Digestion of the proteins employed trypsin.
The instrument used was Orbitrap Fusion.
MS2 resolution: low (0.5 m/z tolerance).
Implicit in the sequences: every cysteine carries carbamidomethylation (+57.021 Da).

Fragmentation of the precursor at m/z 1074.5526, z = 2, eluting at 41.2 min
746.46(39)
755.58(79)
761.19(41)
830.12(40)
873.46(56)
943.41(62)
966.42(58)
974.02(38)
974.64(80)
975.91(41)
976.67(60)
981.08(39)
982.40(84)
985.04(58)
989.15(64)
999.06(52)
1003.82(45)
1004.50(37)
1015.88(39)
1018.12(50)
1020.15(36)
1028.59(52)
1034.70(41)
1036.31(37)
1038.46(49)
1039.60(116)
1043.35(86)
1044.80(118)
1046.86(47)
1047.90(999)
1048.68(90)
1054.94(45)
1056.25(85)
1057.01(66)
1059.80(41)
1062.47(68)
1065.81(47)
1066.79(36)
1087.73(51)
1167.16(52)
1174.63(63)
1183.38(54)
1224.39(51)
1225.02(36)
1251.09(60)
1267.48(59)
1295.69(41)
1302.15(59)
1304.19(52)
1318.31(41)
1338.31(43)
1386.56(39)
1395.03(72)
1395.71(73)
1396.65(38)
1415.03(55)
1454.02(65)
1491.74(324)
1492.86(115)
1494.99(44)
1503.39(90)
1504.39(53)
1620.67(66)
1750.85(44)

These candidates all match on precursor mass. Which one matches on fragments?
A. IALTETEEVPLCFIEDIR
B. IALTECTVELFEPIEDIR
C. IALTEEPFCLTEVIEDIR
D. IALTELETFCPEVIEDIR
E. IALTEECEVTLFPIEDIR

Select C (IALTEEPFCLTEVIEDIR). Per candidate, the matched b and y ions number 5 for A, 4 for B, 11 for C, 5 for D and 6 for E.

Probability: 0.99
Peak labels: 974.64: y8 | 1087.73: y9 | 1491.74: y12 | 1620.67: y13 | 982.40: y16(2+) | 1174.63: b10 | 1043.35: b9-18 | 1492.86: y12 13C